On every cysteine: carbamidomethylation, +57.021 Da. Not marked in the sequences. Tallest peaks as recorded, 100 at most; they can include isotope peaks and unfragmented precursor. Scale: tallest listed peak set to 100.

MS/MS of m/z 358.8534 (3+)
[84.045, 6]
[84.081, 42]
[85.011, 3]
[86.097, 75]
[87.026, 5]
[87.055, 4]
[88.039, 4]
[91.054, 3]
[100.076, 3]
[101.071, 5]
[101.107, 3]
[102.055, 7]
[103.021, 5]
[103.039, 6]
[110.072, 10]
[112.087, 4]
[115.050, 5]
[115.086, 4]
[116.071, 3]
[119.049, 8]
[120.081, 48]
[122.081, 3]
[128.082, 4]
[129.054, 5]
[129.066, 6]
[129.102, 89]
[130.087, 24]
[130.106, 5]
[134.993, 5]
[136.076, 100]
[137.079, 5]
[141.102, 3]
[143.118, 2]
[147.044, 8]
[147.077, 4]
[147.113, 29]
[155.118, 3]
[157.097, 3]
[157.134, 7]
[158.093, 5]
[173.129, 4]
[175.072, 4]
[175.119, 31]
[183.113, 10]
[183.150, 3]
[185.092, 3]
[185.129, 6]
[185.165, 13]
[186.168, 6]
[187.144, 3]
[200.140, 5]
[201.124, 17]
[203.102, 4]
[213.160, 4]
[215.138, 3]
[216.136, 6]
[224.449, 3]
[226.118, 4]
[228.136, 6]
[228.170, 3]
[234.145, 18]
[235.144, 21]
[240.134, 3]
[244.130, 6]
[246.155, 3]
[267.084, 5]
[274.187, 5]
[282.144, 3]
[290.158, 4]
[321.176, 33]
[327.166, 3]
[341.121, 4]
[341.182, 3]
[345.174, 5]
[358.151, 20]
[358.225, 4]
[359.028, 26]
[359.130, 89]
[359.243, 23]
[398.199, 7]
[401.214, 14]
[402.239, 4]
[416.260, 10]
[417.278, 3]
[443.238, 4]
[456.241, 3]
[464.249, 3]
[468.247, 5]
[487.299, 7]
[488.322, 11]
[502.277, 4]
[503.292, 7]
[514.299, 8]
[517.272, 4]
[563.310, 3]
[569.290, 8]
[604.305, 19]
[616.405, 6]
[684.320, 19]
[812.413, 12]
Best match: YVKDTFSSK (very strong)
Mods: none; Chemical formula: C49H75N11O16; Calculated monoisotopic mass: 1073.5393 Da; Error: -0.9 ppm; Cleavages seen: 8 of 8; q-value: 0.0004; Taxon: Saccharomyces cerevisiae; Neutral mass: 1073.538 Da
Explained peaks: [(136.08, "immonium Y"), (129.10, "y1-H2O+"), (120.08, "immonium F"), (84.08, "immonium K-NH3"), (321.18, "y3+"), (147.11, "y1+"), (130.09, "y1-NH3+"), (235.14, "a2+"), (684.32, "y6+"), (234.15, "y2+"), (812.41, "y7+"), (569.29, "y5+"), (398.20, "y7-NH3++"), (216.14, "y2-H2O+"), (468.25, "y4+"), (137.08, "immonium Y iso1"), (130.11, "y1-H2O+ iso1"), (345.17, "KDT internal"), (88.04, "immonium D"), (327.17, "KDT-H2O internal"), (101.11, "immonium K"), (456.24, "y8++")]

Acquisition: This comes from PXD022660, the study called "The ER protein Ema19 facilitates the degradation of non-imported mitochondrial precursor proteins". The study covers Chlamydomonas reinhardtii and Saccharomyces cerevisiae. Conditions of this sample: material: cell lysate; medium: full medium with 2% glucose; extract: GFP-Trap co-immunoprecipitation, on-bead tryptic digest. The protease used was trypsin. The peptides were measured on Q Exactive HF. Processing: isotope clusters collapsed and converted to charge 1; other peaks left as measured.